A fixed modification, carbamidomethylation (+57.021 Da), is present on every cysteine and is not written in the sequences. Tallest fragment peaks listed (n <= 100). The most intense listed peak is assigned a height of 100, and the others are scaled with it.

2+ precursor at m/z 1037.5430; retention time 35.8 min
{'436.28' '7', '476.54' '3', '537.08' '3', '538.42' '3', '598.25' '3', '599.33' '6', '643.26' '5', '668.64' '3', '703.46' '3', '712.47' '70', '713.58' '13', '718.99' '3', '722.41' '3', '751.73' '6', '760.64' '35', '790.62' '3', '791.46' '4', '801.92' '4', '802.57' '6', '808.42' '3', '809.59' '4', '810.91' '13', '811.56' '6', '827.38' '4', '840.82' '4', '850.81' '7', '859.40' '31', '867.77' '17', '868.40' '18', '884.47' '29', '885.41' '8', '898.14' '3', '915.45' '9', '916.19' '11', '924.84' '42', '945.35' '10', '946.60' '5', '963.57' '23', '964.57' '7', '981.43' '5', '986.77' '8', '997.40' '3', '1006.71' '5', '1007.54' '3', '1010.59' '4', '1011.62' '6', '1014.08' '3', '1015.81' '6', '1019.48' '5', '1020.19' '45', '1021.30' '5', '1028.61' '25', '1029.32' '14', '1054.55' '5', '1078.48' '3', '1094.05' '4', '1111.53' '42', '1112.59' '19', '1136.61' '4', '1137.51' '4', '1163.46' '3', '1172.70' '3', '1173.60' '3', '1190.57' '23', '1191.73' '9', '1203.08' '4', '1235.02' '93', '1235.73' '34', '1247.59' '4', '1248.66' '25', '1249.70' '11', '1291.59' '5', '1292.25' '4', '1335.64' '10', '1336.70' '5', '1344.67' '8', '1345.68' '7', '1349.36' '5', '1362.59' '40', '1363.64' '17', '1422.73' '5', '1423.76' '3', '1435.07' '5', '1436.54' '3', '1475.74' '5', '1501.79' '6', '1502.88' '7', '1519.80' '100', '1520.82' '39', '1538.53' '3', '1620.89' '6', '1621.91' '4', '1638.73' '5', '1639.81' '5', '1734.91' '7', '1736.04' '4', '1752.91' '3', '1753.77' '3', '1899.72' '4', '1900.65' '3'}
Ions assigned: 599.33 is y4, 712.47 is y5 +L, 827.38 is y6 +D, 884.47 is y7 +G, 997.40 is y8 +I, 1054.55 is y9 +G, 1111.53 is y10 +G, 1248.66 is y11 +H, 1335.64 is y12 +S, 1422.73 is y13 +S, 1519.80 is y14 +P, 760.64 is y14++, 810.91 is y15++ +T, 924.84 is y17++ +IN, 963.57 is b9, 1190.57 is b12 +GGI, 1247.59 is b13 +G, 1362.59 is b14 +D, 1475.74 is b15 +L, 1752.91 is b17 +YN, 1501.79 is y14-H2O, 915.45 is y17-H2O++, 538.42 is b5-NH3, 722.41 is b7-NH3, 808.42 is b8-H2O, 946.60 is b9-NH3, 1172.70 is b12-H2O, 1344.67 is b14-H2O, 1028.61 is p-H2O++, 713.58 is y5 isotope, 885.41 is y7 isotope, 964.57 is b9 isotope, 1112.59 is y10 isotope, 1191.73 is b12 isotope, 1249.70 is y11 isotope, 1336.70 is y12 isotope, 1363.64 is b14 isotope, 1423.76 is y13 isotope, 1520.82 is y14 isotope, 1753.77 is b17 isotope
Best candidate: ILINTPSSHGGIGDLYNFR (near certain, 99%)
PTMs: none; Formula: C93H144N26O28; Matched intensity: 58%; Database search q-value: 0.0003; Protein: Aldehyde-alcohol dehydrogenase (adhE, A0A136WFY6); Location: 410-428; Organism: Anaerotignum neopropionicum; Observed mass: 2073.071 Da; Stretches of unproven order: I3-N4, Y16-N17, F18-R19

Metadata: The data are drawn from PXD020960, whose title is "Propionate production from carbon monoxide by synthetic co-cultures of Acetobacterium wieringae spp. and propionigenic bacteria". Species in the dataset: Acetobacterium wieringae and Anaerotignum neopropionicum DSM 3847. Sample details: strain: Acetobacterium wieringae strain JM + Anaerotignum neopropionicum DSM 3847; material: cell pellet; treatment: carbon monoxide with 20 mM acetate; medium: basal medium with 1 mM formate, 0.1 g/L yeast extract, 20 mM acetate, CO/N2/CO2 (50:30:20) headspace; time: day 4; extract: SDS lysate, in-gel trypsin digest; fraction: gel slice 1. The proteins underwent trypsin digestion. Fragmentation was carried out by CID, with LTQ Orbitrap as the instrument. Fragment m/z values are accurate only to about 0.5.